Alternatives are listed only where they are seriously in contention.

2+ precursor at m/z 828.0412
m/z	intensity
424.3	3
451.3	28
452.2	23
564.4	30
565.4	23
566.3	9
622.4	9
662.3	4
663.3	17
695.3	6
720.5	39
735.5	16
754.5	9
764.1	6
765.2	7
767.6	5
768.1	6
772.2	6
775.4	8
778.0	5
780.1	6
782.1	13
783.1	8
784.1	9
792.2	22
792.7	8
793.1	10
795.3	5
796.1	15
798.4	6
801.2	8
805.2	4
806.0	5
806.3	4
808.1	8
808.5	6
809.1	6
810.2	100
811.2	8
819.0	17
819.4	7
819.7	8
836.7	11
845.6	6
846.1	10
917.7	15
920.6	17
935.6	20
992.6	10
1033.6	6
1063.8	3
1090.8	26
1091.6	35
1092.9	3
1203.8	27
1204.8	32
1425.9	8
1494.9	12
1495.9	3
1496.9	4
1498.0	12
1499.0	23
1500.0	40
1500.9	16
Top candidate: [TMTpro]-FLGLTVGVIK[TMTpro]
Chance of being right: 99%
Modifications: a TMTpro tag on the N-terminus and a TMTpro tag on K10
Chemical formula: C67[13C]14H137N13[15N]4O18
Matched intensity: 45%
Bond coverage: 8 of 9
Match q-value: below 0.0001
Species: Streptomyces formicae
Neutral mass: 1654.068 Da
Residues whose order the peaks leave open: T5-V6
Interpreted peaks: 451.3 y1, 564.4 y2, 663.3 y3, 720.5 y4, 920.6 y6, 1033.6 y7, 1090.8 y8, 1203.8 y9, 452.2 b1, 565.4 b2, 622.4 b3, 735.5 b4, 935.6 b6, 992.6 b7, 1091.6 b8, 1204.8 b9, 424.3 a1, 808.5 a5, 1063.8 a8, 819.0 precursor-18(2+), 566.3 b2+i

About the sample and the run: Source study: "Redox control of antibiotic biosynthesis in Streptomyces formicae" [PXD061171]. The sample material stems from Streptomyces formicae. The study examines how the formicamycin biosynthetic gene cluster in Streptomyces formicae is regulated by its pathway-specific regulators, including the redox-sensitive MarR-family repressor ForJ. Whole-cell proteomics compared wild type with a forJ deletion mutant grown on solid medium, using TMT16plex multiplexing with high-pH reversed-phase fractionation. Recorded for this sample: material: whole-cell biomass; medium: SFM agar; time: 5 days growth. The protease used was trypsin. Fragment spectra were generated by CID and measured on Orbitrap Eclipse. Fragment masses are of low resolution, good to about 0.5 m/z.